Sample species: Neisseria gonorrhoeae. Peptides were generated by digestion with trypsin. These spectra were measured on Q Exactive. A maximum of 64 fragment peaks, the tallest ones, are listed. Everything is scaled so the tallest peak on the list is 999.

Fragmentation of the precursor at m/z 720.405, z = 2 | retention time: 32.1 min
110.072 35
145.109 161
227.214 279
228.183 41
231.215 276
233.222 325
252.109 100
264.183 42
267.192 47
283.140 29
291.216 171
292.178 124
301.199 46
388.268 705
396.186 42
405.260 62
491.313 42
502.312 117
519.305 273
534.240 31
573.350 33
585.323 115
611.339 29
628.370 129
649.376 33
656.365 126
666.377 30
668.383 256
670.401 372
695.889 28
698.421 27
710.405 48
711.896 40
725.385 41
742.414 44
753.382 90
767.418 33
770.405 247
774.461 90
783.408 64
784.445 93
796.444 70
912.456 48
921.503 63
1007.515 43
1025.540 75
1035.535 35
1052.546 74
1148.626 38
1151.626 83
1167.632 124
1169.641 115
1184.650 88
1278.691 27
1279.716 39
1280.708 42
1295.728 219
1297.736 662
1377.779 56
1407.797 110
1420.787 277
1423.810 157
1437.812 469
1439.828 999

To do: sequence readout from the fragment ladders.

The 2+ precursor at m/z 720.405 corresponds to a neutral mass of 1438.795 Da.

Reading the y ions from the C-terminus, with water plus a proton (19.018) as the start:
y1 291.216: +272.198 = K(+144.10)
y2 388.268: +97.052 = P
y3 502.312: +114.044 = N
y4 573.350: +71.038 = A
y5 670.401: +97.051 = P
y6 784.445: +114.044 = N
y7 921.503: +137.058 = H
y9 1148.626: +227.123 = a gap, perhaps A + R, or L/I + N, or Q + V
From: last y ion; to: whole peptide (MH+); difference: 291.18 = F with the terminal +144.10

With a proton (1.007) as the starting point, the b ladder from the N-terminus reads:
b1 292.178: +291.171 = F with the terminal +144.10
b2 405.260: +113.082 = L/I
b3 519.305: +114.045 = N
b4 656.365: +137.060 = H
b5 770.405: +114.040 = N
b 1052.546: +282.141 = an unread stretch
Taking water and the last b ion from MH+ leaves 369.25 = a gap, perhaps K(+144.10) + P

The assignment is (+144.10)-FLNHNPANPK(+144.10), and calculation gives its mass as 1438.792 Da. The mass differences alone cannot distinguish L from I.

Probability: 99%
Annotated peaks:
* 110.072 = immonium H
* 145.109 = cleaved tag
* 264.183 = a1+
* 283.140 = NPA internal
* 291.216 = y1+
* 292.178 = b1+
* 388.268 = y2+
* 405.260 = b2+
* 491.313 = a3+
* 502.312 = y3+
* 519.305 = b3+
* 573.350 = y4+
* 628.370 = a4+
* 656.365 = b4+
* 670.401 = y5+
* 711.896 = p-NH3++
* 742.414 = a5+
* 753.382 = b5-NH3+
* 767.418 = y6-NH3+
* 770.405 = b5+
* 784.445 = y6+
* 921.503 = y7+
* 1052.546 = b8+
* 1148.626 = y9+